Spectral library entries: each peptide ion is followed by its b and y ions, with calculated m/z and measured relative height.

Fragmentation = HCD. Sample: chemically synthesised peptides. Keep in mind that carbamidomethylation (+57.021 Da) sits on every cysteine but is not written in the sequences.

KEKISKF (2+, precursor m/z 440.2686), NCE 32
166.086;0.958 (y1)
258.145;0.333 (b2)
294.181;0.625 (y2)
357.729;0.417 (b6++)
381.213;0.542 (y3)
494.297;0.333 (y4)
586.356;1.000 (b5)
622.392;0.625 (y5)
714.451;0.292 (b6)
751.435;0.917 (y6)

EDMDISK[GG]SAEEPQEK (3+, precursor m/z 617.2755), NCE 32
147.113;0.100 (y1)
245.077;0.190 (b2)
251.137;0.050 (y4++)
276.155;0.110 (y2)
376.117;0.010 (b3)
404.214;0.030 (y3)
459.214;0.020 (y8++)
491.144;0.060 (b4)
501.267;1.000 (y4)
580.283;0.090 (y9++)
604.228;0.030 (b5)
623.799;0.160 (y10++)
630.309;0.220 (y5)
680.341;0.030 (y11++)
737.855;0.010 (y12++)
759.352;0.390 (y6)
803.375;0.030 (y13++)
830.389;0.360 (y7)
917.421;0.620 (y8)
1159.559;0.050 (y9)
1246.591;0.050 (y10)

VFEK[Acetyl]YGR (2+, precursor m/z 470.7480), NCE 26
175.119;0.030 (y1)
232.140;0.080 (y2)
247.144;0.230 (b2)
347.680;0.040 (y5++)
376.187;0.030 (b3)
395.204;0.200 (y3)
421.214;0.300 (y6++)
546.292;0.020 (b4)
565.309;0.290 (y4)
694.352;1.000 (y5)
841.420;0.380 (y6)

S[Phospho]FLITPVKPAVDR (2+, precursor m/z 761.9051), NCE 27
175.119;0.140 (y1)
315.074;0.080 (b2)
428.158;0.490 (b3)
441.264;0.140 (y8++)
491.788;0.380 (y9++)
541.242;0.090 (b4)
548.330;0.200 (y10++)
557.304;0.210 (y5)
604.872;0.180 (y11++)
642.290;0.070 (b5)
678.406;0.190 (y12++)
685.399;0.090 (y6)
784.468;0.020 (y7)
881.520;1.000 (y8)
982.568;0.750 (y9)
1095.652;0.250 (y10)
1233.664;0.110 (b11)
1348.691;0.050 (b12)

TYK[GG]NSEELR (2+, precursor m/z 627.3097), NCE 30
175.119;0.200 (y1)
265.118;0.170 (b2)
288.203;0.180 (y2)
417.246;0.130 (y3)
495.254;0.680 (y7++)
507.256;0.450 (b3)
546.288;0.130 (y4)
576.786;0.280 (y8++)
633.320;0.460 (y5)
747.363;1.000 (y6)
989.501;0.800 (y7)

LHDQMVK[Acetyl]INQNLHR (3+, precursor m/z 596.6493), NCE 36
175.119;0.440 (y1)
251.150;0.550 (b2)
312.178;0.310 (y2)
334.185;0.050 (y5++)
366.177;0.130 (b3)
425.262;0.170 (y3)
494.236;0.280 (b4)
532.802;0.030 (y8++)
539.305;0.350 (y4)
625.276;0.460 (b5)
667.363;0.440 (y5)
724.345;0.620 (b6)
781.406;1.000 (y6)
894.490;0.740 (y7)
1007.534;0.040 (b8)
1064.596;0.290 (y8)
1163.664;0.120 (y9)

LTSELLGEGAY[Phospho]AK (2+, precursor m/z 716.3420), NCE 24
147.113;0.020 (y1)
215.139;0.150 (b2)
218.150;0.050 (y2)
431.214;0.150 (b4)
461.180;0.080 (y3)
501.239;0.020 (y9++)
532.217;0.030 (y4)
544.298;0.260 (b5)
589.238;0.260 (y5)
609.276;0.110 (y11++)
657.382;0.190 (b6)
659.800;0.060 (y12++)
714.403;0.040 (b7)
718.281;0.090 (y6)
775.302;1.000 (y7)
843.446;0.050 (b8)
888.386;0.470 (y8)
971.504;0.020 (b10)
1001.470;0.180 (y9)
1130.513;0.050 (y10)
1214.534;0.020 (b11)
1217.545;0.250 (y11)
1285.571;0.020 (b12)
1318.593;0.030 (y12)

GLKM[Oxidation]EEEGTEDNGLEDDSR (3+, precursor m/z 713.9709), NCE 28
171.113;0.050 (b2)
175.119;0.040 (y1)
262.151;0.320 (y2)
299.208;0.030 (b3)
367.669;0.040 (y6++)
377.178;0.120 (y3)
445.700;0.030 (b8++)
453.202;0.020 (y8++)
492.205;0.360 (y4)
496.224;0.070 (b9++)
560.745;0.060 (b10++)
575.286;0.070 (b5)
618.258;0.110 (b11++)
621.247;1.000 (y5)
625.760;0.020 (y11++)
654.271;0.030 (y12++)
675.280;0.050 (b12++)
703.791;0.100 (b13++)
704.328;0.180 (b6)
734.332;0.300 (y6)
760.333;0.020 (b14++)
791.353;0.510 (y7)
833.371;0.160 (b7)
890.392;0.090 (b8)
905.396;0.180 (y8)
985.400;0.050 (y17++)
991.440;0.100 (b9)
1020.423;0.210 (y9)
1120.483;0.070 (b10)
1149.465;0.070 (y10)
1235.510;0.060 (b11)

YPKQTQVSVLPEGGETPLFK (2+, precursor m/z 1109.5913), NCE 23
979.533;1.000 (y18++)
1074.547;1.000 (y10)
1144.636;0.667 (b10)
1187.631;0.333 (y11)